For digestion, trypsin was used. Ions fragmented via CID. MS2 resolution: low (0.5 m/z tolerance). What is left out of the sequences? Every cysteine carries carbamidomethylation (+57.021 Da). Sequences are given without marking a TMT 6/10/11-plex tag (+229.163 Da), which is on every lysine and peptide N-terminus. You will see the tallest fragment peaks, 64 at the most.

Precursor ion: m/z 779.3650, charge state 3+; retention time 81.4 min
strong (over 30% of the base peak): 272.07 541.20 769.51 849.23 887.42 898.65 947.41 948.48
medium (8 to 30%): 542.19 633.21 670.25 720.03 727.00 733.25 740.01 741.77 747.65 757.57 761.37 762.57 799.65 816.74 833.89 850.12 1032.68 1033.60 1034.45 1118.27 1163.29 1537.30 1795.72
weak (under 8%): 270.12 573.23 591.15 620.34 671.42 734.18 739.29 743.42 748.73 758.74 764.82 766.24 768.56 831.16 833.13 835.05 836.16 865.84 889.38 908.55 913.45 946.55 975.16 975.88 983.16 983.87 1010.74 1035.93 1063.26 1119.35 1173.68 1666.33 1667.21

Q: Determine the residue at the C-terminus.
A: Arginine, R.

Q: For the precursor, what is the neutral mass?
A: 2335.073 Da, found by subtracting 1.00728 from the m/z and multiplying the difference by 3.

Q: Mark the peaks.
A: y2 +PR (272.07), y5 +PGD (541.20), y6 +E (670.25), b4 (620.34), b5 +I (733.25), b7 +TL (947.41), b8 +S (1034.45), b11^2+ +ECD (720.03), b12^2+ +V (769.51), b13^2+ +E (833.89), b14 +E (1795.72), b14^2+ (898.65), b16^2+ +PG (975.88), b17^2+ +D (1032.68), b9-H2O^2+ (573.23), b14-H2O^2+ (889.38), y5 M+1 (542.19), y6 M+1 (671.42), b5 M+1 (734.18), b7 M+1 (948.48)

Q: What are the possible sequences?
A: SSSEITLSECDVEEPGDPR, very strong, 99%

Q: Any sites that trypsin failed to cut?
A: None present.

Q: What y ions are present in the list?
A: y2, y5 and y6.